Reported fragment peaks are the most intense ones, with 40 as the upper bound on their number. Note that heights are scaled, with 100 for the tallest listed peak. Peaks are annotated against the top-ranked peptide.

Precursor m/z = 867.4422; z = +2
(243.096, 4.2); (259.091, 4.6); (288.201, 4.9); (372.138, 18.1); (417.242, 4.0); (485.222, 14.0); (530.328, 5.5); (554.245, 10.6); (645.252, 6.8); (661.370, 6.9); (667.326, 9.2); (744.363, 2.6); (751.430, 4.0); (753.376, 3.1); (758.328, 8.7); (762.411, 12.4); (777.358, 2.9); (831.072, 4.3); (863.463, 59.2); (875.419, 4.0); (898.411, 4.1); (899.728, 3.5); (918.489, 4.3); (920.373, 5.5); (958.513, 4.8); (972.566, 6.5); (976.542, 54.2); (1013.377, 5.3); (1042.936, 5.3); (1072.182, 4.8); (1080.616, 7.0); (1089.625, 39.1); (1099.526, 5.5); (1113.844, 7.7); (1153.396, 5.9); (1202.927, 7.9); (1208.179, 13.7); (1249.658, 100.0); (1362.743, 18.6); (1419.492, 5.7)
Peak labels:
y2 +IR	288.201
y3 +E	417.242
y4 +L	530.328
y5 +M	661.370
y6 +T	762.411
y7 +T	863.463
y8 +L	976.542
y9 +L	1089.625
y10 +C(+57.02)	1249.658
y11 +I	1362.743
b2 +(+42.01)-AE	243.096
b3 +E	372.138
b4 +I	485.222
b5 +C(+57.02)	645.252
b6 +L	758.328
int. EE	259.091
Best hit: (+42.01)-AEEIC(+57.02)LLTTMLEIR
How sure: almost certain
Close rivals: -
Theoretical neutral mass: 1732.8739 Da; From protein: Uncharacterized protein (LOC112277995, A0A2K1ICE4); Location: 2-15; Organism: Physcomitrium patens; Neutral mass: 1732.870 Da

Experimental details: Material from Physcomitrium patens was analysed. Peptides were produced with trypsin as the protease. Which instrument? LTQ Orbitrap Velos.